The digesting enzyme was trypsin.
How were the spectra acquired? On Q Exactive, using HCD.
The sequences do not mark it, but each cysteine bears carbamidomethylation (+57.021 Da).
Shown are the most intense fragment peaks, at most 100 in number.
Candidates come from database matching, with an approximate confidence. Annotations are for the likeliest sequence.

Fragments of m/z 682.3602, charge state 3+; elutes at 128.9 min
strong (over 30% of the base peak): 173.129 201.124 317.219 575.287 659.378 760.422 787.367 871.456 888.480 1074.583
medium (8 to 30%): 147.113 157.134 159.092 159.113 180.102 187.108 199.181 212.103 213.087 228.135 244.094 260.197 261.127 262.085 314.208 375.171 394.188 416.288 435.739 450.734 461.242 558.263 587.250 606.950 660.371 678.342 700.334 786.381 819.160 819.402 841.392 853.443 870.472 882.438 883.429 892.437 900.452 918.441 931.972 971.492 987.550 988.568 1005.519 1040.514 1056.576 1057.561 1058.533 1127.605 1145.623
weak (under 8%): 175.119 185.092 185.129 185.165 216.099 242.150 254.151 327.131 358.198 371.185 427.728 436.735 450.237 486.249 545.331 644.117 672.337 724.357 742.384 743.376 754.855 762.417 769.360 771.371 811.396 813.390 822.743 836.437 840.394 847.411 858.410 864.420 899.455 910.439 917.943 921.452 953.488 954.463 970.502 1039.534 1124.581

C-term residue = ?
Lysine, K.

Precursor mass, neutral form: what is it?
Using (m/z − 1.00728) × 3, the mass is 2044.059 Da.

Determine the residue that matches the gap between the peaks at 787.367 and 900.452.
Measured gap 113.085 versus residue mass 113.084: a match to leucine or isoleucine (L/I).

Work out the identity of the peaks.
| m/z | ion |
|---|---|
| 888.480 | y8 |
| 760.422 | y7 |
| 173.129 | a2 |
| 787.367 | b7 |
| 871.456 | y8-NH3 |
| 1074.583 | y10 |
| 317.219 | y3 |
| 201.124 | b2 |
| 659.378 | y6 |
| 575.287 | b5 |
| 900.452 | b8 |
| 1040.514 | b10-H2O |
| 147.113 | y1 |
| 987.550 | y9 |
| 416.288 | y4 |
| 159.113 | y3++ |
| 870.472 | y8-H2O |
| 1145.623 | y11 |
| 461.242 | b4 |
| 375.171 | LM[Oxidation]N internal |
| 435.739 | y8-H2O++ |
| 213.087 | PN[Deamidated] internal |
| 1057.561 | y10-NH3 |
| 187.108 | SV internal |
| 228.135 | VQ internal |
| 212.103 | NP internal |
| 971.492 | b9 |
| 314.208 | b3 |
| 558.263 | b5-NH3 |
| 883.429 | b8-NH3 |
| 261.127 | LM[Oxidation] internal |
| 1056.576 | y10-H2O |
| 157.134 | IA-CO internal |
| 262.085 | M[Oxidation]N internal |
| 882.438 | b8-H2O |
| 260.197 | y2 |
| 244.094 | NE internal |
| 1127.605 | y11-H2O |
| 327.131 | NPN[Deamidated] internal |
| 769.360 | b7-H2O |
| 545.331 | y5 |
| 954.463 | b9-NH3 |
| 672.337 | b6 |
| 185.129 | IA internal |
| 216.099 | TN internal |
| 185.092 | PN[Deamidated]-CO internal |

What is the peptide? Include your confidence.
TVLM[Oxidation]NPN[Deamidated]IASVQTNEVGLK [95%]

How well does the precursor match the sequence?
The m/z should be 682.3576 in theory, so the error is +3.8 ppm.

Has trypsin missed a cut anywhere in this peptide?
Zero missed sites.